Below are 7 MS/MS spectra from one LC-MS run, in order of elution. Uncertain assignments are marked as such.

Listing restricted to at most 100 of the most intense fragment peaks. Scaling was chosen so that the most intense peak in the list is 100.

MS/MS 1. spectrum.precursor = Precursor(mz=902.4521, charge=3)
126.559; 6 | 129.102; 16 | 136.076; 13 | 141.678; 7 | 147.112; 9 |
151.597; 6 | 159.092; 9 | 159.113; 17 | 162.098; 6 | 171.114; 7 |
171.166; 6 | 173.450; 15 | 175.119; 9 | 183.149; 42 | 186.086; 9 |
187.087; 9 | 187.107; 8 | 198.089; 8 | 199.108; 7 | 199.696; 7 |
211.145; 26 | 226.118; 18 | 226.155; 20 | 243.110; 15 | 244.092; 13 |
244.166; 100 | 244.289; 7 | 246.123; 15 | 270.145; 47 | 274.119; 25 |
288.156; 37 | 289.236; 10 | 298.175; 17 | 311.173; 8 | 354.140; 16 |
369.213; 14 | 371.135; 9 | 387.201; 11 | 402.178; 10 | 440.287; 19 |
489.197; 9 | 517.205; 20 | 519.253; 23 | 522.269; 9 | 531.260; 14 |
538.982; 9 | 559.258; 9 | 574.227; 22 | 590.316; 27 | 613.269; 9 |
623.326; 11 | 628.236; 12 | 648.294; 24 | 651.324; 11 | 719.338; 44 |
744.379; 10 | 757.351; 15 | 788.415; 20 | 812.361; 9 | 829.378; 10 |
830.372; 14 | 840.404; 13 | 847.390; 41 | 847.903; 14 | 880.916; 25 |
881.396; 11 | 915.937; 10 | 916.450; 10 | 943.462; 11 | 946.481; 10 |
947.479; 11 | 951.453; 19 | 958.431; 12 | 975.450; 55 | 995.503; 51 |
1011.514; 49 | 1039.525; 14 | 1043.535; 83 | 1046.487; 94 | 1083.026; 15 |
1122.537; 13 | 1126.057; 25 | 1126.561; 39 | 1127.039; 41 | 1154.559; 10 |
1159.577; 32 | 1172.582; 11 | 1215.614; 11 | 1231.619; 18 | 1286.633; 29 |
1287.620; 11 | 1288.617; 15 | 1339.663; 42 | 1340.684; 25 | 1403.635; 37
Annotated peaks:
147.112 y1
226.118 b3-H2O
244.166 y2
440.287 y4
744.379 y13 2+
947.479 y17 2+
1039.525 y19 2+
1083.026 y20 2+
1126.561 y21 2+
1231.619 y23 2+
1340.684 y12
Possible sequences:
- GSVPLSSSPPATHFPDETEITN[+0.9840]PVPK, probability 75%
- another sequence or form, probability 25%

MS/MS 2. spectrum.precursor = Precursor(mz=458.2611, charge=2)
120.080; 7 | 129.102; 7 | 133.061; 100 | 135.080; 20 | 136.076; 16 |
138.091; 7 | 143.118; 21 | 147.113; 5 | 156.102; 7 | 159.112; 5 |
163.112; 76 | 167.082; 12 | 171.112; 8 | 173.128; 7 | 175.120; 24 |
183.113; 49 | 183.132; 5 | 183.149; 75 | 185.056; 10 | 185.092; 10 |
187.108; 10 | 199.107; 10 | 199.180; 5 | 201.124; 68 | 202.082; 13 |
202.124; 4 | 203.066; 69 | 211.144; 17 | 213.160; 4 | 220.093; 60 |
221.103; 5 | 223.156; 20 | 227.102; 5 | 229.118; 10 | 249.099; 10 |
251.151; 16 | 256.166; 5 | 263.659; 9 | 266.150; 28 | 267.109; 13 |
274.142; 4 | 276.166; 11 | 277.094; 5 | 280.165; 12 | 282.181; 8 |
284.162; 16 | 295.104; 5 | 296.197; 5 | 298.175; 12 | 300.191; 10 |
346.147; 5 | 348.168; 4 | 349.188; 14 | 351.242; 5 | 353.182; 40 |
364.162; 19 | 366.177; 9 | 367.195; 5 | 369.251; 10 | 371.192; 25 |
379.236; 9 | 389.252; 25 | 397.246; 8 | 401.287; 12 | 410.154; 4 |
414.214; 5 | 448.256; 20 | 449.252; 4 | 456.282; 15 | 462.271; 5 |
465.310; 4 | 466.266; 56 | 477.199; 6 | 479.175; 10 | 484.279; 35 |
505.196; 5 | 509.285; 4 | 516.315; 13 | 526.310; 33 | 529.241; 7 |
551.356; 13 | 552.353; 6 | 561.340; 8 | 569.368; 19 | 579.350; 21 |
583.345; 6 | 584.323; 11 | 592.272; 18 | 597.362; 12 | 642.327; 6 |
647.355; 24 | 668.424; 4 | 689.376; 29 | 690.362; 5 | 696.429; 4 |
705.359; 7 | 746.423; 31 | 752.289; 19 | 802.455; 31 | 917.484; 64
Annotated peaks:
133.061 y1
183.149 a2
202.082 y2-H2O
203.066 y2-NH3
211.144 b2
220.093 y2
266.150 int. PSV-H2O
274.142 int. SVS
280.165 b3-H2O
282.181 int. VSI-H2O
284.162 int. PSV
298.175 b3
300.191 int. VSI
369.251 a4
371.192 int. PSVS
379.236 b4-H2O
397.246 b4
449.252 prec-H2O 2+
456.282 a5
466.266 b5-H2O
484.279 b5
569.368 a6
579.350 b6-H2O
583.345 int. PSVSIV
597.362 b6
696.429 b7
Possible sequences:
- LPSVSIVSN, probability 99%
Theoretical neutral mass: 914.5073 Da
Species: Homo sapiens

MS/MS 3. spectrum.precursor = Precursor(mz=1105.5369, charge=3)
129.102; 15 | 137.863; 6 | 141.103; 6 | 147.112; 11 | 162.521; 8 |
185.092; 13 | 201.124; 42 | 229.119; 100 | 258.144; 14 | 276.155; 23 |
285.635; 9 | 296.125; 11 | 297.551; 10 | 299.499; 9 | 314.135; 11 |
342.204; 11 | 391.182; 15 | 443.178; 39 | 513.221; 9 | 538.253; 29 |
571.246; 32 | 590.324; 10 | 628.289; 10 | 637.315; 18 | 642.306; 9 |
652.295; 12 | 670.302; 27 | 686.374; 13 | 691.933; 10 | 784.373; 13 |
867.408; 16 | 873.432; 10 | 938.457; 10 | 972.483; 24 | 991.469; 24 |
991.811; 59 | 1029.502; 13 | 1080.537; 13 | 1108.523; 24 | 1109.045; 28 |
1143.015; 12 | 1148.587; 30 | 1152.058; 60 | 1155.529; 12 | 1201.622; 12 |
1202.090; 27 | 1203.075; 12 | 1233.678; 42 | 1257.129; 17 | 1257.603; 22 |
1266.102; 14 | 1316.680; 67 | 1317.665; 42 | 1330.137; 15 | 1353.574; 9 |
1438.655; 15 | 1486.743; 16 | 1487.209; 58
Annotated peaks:
129.102 y1-H2O
147.112 y1
185.092 int. PS
201.124 a2
229.119 b2
258.144 y2-H2O
276.155 y2
296.125 int. PSE-H2O
314.135 int. PSE
342.204 b3
391.182 y3
443.178 int. PSEE
538.253 y4
637.315 y5
670.302 int. PSEEQV
784.373 b7
867.408 y7
938.457 y8
972.483 y18 2+
991.469 y28 3+
991.811 y28 3+ isotope
1080.537 b10-H2O
1108.523 y21 2+
1148.587 y10
1152.058 y22 2+
1201.622 y11-H2O
1266.102 b25-NH3 2+
1316.680 y12
1330.137 y25 2+
Possible sequences:
- VELPSEEQVSGSQGPSEEKPAPLATEVFDEK with an M+1 precursor, probability 80%
- another sequence or form, probability 20%

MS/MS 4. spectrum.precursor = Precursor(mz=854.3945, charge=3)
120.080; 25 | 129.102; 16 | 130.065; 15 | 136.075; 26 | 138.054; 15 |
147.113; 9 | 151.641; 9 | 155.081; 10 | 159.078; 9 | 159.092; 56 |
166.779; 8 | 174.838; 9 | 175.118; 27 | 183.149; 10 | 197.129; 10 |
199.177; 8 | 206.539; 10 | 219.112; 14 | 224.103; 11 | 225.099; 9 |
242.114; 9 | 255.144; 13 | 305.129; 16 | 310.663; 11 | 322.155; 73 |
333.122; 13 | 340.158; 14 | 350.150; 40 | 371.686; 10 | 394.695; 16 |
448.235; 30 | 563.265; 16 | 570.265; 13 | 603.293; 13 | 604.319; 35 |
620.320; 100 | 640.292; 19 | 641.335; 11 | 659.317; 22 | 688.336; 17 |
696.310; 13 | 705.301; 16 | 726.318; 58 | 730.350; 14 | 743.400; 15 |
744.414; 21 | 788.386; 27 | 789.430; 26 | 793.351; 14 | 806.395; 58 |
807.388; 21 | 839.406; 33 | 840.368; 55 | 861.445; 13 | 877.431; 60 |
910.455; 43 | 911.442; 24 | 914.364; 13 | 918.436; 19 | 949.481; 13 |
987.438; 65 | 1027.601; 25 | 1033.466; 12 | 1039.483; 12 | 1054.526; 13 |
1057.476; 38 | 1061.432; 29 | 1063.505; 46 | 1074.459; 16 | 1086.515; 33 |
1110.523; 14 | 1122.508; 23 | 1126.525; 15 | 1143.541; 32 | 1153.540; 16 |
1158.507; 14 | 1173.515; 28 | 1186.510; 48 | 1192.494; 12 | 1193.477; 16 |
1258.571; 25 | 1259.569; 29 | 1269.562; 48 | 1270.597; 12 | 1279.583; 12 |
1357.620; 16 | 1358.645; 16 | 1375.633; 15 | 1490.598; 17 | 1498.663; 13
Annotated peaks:
120.080 imm F
159.092 imm W
175.118 y1
224.103 int. PGS-H2O
242.114 int. PGS
310.663 y5 2+
570.265 int. PGSAWA
603.293 y5-NH3
620.320 y5
688.336 y12 2+
705.301 b14-H2O 2+
806.395 y6
877.431 y7
1057.476 b10
1063.505 y8
1173.515 y20 2+
1186.510 b11
1357.620 y12-H2O
1358.645 y12-NH3
1375.633 y12
1498.663 b15
Possible sequences:
- GASRPWEGTDEPGSAWAWP[+15.9949]GFQR, probability 35%
- another sequence or form, probability 65%

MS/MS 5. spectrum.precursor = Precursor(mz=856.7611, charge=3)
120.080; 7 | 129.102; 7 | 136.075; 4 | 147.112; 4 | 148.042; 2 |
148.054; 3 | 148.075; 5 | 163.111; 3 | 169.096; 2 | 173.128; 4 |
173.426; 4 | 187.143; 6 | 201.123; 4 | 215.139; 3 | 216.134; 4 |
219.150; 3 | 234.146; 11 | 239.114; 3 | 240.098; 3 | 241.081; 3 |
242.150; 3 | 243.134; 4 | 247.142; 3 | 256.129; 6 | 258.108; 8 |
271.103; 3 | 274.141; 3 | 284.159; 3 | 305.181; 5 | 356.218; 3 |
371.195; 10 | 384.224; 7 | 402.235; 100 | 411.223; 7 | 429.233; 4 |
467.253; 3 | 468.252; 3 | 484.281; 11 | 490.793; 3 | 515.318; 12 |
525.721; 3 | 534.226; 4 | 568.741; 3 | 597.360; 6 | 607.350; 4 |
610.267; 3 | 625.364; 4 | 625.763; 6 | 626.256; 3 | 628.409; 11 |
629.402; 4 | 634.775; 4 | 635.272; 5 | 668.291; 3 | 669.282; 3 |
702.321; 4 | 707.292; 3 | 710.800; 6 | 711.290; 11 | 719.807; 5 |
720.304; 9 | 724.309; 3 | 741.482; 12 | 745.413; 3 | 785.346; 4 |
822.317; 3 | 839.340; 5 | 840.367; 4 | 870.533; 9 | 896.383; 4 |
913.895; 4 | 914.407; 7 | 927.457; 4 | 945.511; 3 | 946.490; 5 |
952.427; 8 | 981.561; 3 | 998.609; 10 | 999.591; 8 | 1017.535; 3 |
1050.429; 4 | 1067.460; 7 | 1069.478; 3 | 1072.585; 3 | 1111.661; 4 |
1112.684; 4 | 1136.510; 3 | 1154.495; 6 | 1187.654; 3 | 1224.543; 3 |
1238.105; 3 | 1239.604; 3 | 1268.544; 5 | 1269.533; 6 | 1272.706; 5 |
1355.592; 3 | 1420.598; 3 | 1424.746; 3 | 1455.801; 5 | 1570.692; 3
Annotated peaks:
120.080 imm F
129.102 y1-H2O
147.112 y1
169.096 int. PA
187.143 int. TI-CO
215.139 int. TI
216.134 y2-H2O
234.146 y2
240.098 int. QE-H2O
242.150 int. IQ
243.134 int. EI
256.129 int. PAS
258.108 int. QE
305.181 y3
356.218 int. EIL
371.195 int. IQE
384.224 y4-H2O
402.235 y4
490.793 y9-H2O 2+
515.318 y5
525.721 b10-NH3 2+
534.226 b10 2+
568.741 b11-H2O 2+
610.267 b6
625.763 b12-H2O 2+
626.256 b12-NH3 2+
628.409 y6
634.775 b12 2+
635.272 b12 2+ isotope
669.282 b13-H2O 2+
707.292 b7-NH3
719.807 b14-H2O 2+
720.304 b14-NH3 2+
724.309 b7
741.482 y7
785.346 b15 2+
822.317 b8-NH3
839.340 b8
840.367 b16-H2O 2+
870.533 y8
913.895 b17 2+
952.427 b9
981.561 y9-NH3
1050.429 b10-NH3
1067.460 b10
1111.661 y10
1154.495 b11
1268.544 b12
Possible sequences:
- NGPGFHNDIDSNSTIQEILIPASK with an M+1 precursor, probability 85%
- another sequence or form, probability 15%
Theoretical neutral mass: 2566.2663 Da
Species: Homo sapiens

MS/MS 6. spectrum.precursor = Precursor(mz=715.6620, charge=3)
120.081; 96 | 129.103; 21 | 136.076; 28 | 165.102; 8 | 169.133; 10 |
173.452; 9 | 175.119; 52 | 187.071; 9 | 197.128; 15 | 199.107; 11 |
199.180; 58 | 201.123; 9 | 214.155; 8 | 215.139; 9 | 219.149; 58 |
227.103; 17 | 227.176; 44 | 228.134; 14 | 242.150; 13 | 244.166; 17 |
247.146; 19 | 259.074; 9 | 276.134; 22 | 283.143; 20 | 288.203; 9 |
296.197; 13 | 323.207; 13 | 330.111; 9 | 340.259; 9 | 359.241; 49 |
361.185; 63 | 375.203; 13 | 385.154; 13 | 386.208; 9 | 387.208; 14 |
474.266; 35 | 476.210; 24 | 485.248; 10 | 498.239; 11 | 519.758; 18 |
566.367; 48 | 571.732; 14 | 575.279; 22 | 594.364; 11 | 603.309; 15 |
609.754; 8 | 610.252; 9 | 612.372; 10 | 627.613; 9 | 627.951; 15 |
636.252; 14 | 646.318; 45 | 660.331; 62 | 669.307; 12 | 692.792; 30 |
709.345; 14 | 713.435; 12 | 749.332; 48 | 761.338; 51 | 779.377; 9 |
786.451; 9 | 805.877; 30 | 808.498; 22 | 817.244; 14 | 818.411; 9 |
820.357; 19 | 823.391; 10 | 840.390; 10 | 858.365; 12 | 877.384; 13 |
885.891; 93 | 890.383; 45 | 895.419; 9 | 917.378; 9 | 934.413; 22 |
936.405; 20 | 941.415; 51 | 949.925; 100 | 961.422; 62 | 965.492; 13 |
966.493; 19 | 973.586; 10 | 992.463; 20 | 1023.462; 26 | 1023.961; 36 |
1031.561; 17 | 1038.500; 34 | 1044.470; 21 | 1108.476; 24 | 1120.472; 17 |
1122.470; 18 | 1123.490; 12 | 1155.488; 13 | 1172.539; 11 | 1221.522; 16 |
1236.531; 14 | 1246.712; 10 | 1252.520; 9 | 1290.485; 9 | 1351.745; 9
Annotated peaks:
120.081 imm F
175.119 y1
219.149 a2
247.146 b2
288.203 y2
340.259 int. LLI
359.241 y3
375.203 b3
387.208 int. C[+57.0215]LL
474.266 y4
603.309 y5
636.252 y11 2+
660.331 y6
692.792 y12 2+
749.332 y13 2+
805.877 y14 2+
820.357 y7
877.384 y15-NH3 2+
885.891 y15 2+
917.378 y8-NH3
934.413 y8
941.415 y16-NH3 2+
949.925 y16 2+
1023.462 y17 2+
1023.961 y17 2+ isotope
1120.472 y10
Possible sequences:
- VFQC[+57.0215]LLIEGENC[+57.0215]GEDALR + a sodium ion in place of a proton (+21.982 Da) (site open), probability 90%
Species: Homo sapiens

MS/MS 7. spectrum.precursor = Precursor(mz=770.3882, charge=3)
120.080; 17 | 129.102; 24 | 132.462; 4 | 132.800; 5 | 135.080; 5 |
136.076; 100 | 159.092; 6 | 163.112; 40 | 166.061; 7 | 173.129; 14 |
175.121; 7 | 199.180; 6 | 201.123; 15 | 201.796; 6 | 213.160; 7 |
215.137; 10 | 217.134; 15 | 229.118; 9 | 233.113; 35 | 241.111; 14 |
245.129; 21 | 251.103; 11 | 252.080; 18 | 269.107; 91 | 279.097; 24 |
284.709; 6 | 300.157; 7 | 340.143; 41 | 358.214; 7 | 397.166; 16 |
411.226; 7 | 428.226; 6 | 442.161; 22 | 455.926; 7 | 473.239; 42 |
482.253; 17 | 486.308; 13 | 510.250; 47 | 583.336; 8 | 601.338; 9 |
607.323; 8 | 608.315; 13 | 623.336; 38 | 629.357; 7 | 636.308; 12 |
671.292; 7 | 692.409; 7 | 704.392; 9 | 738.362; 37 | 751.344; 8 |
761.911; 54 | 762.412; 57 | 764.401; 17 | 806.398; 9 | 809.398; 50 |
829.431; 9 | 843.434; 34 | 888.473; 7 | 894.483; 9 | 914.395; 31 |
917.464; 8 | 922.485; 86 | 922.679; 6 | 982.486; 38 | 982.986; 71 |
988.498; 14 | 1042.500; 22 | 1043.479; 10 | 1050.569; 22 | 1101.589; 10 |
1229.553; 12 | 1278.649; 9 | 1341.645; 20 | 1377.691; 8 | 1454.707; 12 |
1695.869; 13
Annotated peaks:
120.080 imm F
136.076 imm Y
201.123 int. ID-CO
213.160 int. LV
217.134 int. PF-CO
229.118 int. ID
233.113 y2
241.111 a2
245.129 int. PF
251.103 int. DY-CO
269.107 b2
279.097 int. DY
300.157 int. IDA
340.143 b3
358.214 int. PFL
397.166 b4
442.161 int. DYY
473.239 int. PFLD
482.253 a5
486.308 int. IKPF
510.250 b5
623.336 b6
704.392 b13 2+
738.362 b7
761.911 b14 2+
762.412 b14 2+ isotope
809.398 b8
843.434 b15 2+
894.483 a9
922.485 b9
982.486 b17 2+
982.986 b17 2+ isotope
1050.569 b10
Possible sequences:
- MHAGLIDAIKPFLDYYDLVD, probability 99%
Theoretical neutral mass: 2308.1450 Da
Species: Homo sapiens

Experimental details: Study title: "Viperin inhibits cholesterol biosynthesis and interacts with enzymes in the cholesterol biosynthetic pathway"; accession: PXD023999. Sample from Homo sapiens. Recorded for this sample: strain: HEK293T; material: cells; genotype: 3x-FLAG-viperin overexpression; treatment: anti-FLAG pull-down; extract: anti-FLAG immunoprecipitation. Digestion of the proteins employed trypsin. Run on Orbitrap Fusion, fragmented with HCD.